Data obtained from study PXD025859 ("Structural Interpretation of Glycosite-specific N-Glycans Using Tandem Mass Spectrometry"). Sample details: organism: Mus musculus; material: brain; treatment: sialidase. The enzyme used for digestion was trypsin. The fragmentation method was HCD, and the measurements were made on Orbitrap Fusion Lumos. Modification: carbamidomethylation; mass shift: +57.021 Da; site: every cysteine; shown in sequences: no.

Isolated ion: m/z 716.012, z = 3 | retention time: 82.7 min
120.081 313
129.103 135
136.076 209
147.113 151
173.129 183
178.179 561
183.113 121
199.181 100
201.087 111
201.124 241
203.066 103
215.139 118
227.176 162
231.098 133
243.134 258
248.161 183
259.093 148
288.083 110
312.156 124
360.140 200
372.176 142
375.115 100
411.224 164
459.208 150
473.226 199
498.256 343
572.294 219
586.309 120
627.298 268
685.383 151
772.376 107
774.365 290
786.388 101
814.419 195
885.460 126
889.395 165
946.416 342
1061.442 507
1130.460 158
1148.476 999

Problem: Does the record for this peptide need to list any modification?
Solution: Yes. To be listed: deamidation on Q4 and deamidation on N11.

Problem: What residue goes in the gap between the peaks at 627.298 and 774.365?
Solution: Difference 147.067, in line with phenylalanine (F) (residue mass 147.068).

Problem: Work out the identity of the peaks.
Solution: 120.08 imm(F); 129.10 y1-H2O+; 136.08 imm(Y); 147.11 y1+; 173.13 a2+; 183.11 b2-H2O+; 199.18 int. LI-CO; 201.09 int. EA; 201.12 b2+; 203.07 int. SN[Deamidated]; 215.14 int. Q[Deamidated]L-CO; 227.18 int. LI; 231.10 int. TE; 243.13 int. Q[Deamidated]L; 248.16 y2+; 259.09 int. EQ[Deamidated]; 288.08 int. N[Deamidated]GD; 312.16 b3-H2O+; 360.14 int. TEQ[Deamidated]; 372.18 int. EQ[Deamidated]L; 375.12 int. SN[Deamidated]GD; 411.22 y3+; 459.21 b4+; 473.23 int. TEQ[Deamidated]L; 498.26 y4+; 572.29 b5+; 627.30 y5+; 685.38 b6+; 774.37 y6+; 814.42 b7+; 885.46 b8+; 889.40 y7+; 946.42 y8+; 1061.44 y9+; 1130.46 y10-H2O+; 1148.48 y10+

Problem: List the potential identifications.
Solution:
1) VTEQ[Deamidated]LIEAISN[Deamidated]GDFESYTK: 99%

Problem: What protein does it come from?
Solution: Calcium/calmodulin-dependent protein kinase type II subunit alpha (CAMK2A, Q9UQM7, Homo sapiens), residues 353 to 371; number of other genes with the same peptide: 5.

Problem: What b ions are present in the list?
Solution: b2, b4, b5, b6, b7 and b8.

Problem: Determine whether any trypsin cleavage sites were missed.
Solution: There are none.